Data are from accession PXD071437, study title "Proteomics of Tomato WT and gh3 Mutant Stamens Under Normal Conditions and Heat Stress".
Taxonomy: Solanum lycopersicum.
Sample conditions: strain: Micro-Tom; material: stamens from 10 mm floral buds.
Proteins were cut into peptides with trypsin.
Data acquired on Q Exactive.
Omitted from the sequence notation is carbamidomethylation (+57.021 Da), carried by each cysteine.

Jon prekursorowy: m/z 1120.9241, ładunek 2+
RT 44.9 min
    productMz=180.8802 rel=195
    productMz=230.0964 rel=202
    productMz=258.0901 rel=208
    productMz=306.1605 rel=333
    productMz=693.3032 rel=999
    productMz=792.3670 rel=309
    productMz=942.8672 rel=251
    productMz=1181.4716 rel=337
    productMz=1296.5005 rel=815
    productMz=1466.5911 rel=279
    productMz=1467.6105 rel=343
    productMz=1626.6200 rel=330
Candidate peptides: {"ENNPCCGIDCNDVGTNDMR": "fairly high"}
Modified residues: only the fixed ones; Calculated mass: 2239.8351 Da; Error: -0.6 ppm; Share of listed intensity explained: 83%; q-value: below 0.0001; Protein match: T-complex protein 1 subunit epsilon (LOC101251777, A0A3Q7GD89); Residues: 480-498; Observed mass: 2239.834 Da
Identified fragments:
- y2, 306.1605
- y6, 693.3032
- y7, 792.3670
- y10, 1181.4716
- y11, 1296.5005
- y13, 1466.5911
- y14, 1626.6200
- int. PC-CO, 230.0964
- int. PC, 258.0901